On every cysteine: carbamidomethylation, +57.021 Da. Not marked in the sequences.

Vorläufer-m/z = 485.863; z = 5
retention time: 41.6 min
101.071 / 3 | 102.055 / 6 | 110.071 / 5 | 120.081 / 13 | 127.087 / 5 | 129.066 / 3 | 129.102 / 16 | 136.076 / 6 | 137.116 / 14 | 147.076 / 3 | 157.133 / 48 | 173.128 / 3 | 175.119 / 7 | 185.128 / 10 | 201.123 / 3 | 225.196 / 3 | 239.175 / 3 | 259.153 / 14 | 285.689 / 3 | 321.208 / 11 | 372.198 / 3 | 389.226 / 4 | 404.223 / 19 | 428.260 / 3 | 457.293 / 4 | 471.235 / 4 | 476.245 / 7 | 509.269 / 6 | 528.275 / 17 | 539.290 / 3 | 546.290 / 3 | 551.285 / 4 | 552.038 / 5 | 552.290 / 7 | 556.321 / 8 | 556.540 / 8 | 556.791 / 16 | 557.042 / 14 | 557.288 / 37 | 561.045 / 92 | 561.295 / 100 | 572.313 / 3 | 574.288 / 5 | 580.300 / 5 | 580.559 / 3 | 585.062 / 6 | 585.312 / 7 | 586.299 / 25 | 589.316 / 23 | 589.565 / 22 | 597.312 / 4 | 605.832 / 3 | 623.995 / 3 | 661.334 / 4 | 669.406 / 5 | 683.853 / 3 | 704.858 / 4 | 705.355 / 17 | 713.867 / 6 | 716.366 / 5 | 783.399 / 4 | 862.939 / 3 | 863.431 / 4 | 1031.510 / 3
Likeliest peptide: ALSRQLSSGVSEIRHTADRWR
Est. probability: 99%
Formula: C102H169N37O32 | Calculated mass: 2424.2734 Da | Intensity explained: 38% | Neutral mass: 2424.279 Da | Residues the ladder does not order: A1-L2, S3-R4, S11-E12, I13-R14, H15-D18, R19-W20
Peak labels:
imm. Q: 101.071
imm. E: 102.055
imm. H: 110.071
a2+: 157.133
y1+: 175.119
b2+: 185.128
y3++: 259.153
int(SRQ): 372.198
y9+++: 404.223
b4+: 428.260
y7++: 471.235
y11+++: 476.245
y12+++: 509.269
y13+++: 528.275
b5-NH3+: 539.290
b5+: 556.321
y14+++: 557.288
y15+++: 586.299
y9-NH3++: 597.312
y9++: 605.832
y16+++: 623.995
b6+: 669.406
y11-H2O++: 704.858
y11-NH3++: 705.355
y11++: 713.867
y13-NH3++: 783.399

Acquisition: The sample analysed here came from Homo sapiens. The sample: strain: MCF-7; material: cell lysate; method: SILAC, Q Exactive; silac pair: MCF-7 vs MCF-7 control. Proteins were subjected to digestion with trypsin. The fragmentation method was HCD.